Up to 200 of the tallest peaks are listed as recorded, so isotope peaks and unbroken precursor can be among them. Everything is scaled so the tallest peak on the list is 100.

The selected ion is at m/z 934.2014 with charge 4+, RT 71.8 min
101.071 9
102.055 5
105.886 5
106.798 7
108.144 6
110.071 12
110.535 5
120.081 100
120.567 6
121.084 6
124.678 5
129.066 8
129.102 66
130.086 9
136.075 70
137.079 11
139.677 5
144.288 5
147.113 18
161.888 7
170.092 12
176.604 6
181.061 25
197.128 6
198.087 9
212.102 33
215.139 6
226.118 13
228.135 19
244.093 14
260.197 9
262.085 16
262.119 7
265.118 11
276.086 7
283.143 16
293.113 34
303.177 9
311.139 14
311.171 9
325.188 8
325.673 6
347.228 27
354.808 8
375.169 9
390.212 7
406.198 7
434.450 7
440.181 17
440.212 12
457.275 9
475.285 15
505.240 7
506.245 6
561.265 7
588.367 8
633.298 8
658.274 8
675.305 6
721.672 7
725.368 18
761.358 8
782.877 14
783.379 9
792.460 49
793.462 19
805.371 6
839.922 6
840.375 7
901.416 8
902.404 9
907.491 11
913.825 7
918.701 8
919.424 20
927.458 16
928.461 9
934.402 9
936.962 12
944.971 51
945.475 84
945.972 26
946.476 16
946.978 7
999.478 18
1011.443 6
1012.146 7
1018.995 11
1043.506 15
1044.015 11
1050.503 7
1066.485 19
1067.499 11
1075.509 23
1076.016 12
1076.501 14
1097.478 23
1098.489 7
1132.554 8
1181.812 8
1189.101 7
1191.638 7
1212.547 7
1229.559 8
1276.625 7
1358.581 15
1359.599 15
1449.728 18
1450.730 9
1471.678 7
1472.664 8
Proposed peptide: FNKDQQSAFYEILNM[Oxidation]PNLN[Deamidated]EEQRN[Deamidated]GFIQSLK (fairly high)
Formula: C164H249N43O55S; Error: +0.9 ppm; Explained intensity: 70%; Bonds covered: 22 of 30; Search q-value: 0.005; Source protein: Immunoglobulin G-binding protein A (spa, P38507); Location: 100-130; Taxon: Staphylococcus aureus; Order taken from the database: F1-N2, S7-A8, N14-M15, P16-L18, Q22-R23, G25-F26
Peaks accounted for: 101.071 Q immonium | 102.055 E immonium | 120.081 F immonium | 121.084 F immonium isotope | 129.102 y1-H2O | 130.086 y1-NH3 | 136.075 Y immonium | 137.079 Y immonium isotope | 147.113 y1 | 212.102 internal PN | 228.135 internal LN | 244.093 internal DQ | 260.197 y2 | 262.085 internal NM[Oxidation] | 262.119 b2 | 265.118 internal YE-CO | 283.143 internal FY-CO | 293.113 internal YE | 311.139 internal FY | 325.188 internal PNL | 347.228 y3 | 375.169 internal LNM[Oxidation] | 390.212 b3 | 406.198 internal YEI | 440.181 internal FYE | 440.212 internal PNLN[Deamidated] | 457.275 y4-H2O | 475.285 y4 | 505.240 b4 | 588.367 y5 | 633.298 b5 | 725.368 y12^2+ | 761.358 b6 | 782.877 y13^2+ | 783.379 y13^2+ isotope | 792.460 y7 | 793.462 y7 isotope | 901.416 b8-H2O | 902.404 b8-NH3 | 907.491 y8 | 919.424 b8 | 944.971 y16^2+ | 945.475 y16^2+ isotope | 945.972 y16^2+ 2nd isotope | 946.476 y16^2+ 3rd isotope | 1043.506 y18-CH4SO^2+ | 1044.015 y18-CH4SO^2+ isotope | 1066.485 b9 | 1075.509 y18^2+ | 1076.016 y18^2+ isotope | 1191.638 y10 | 1212.547 b10-NH3 | 1229.559 b10 | 1358.581 b11 | 1449.728 y12 | 1450.730 y12 isotope | 1471.678 b12

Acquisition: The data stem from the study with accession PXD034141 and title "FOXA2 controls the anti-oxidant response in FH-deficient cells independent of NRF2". This one is from Mus musculus. Sample conditions: strain: Fh1-/- clone 1 cell line; material: cells; genotype: Fh1 knockout; treatment: normal IgG pull-down; time: 48 hours culture; extract: RIME immunoprecipitation, on-bead tryptic digest. Enzyme used for proteolysis: trypsin. Fragment spectra were generated by HCD and measured on Q Exactive HF.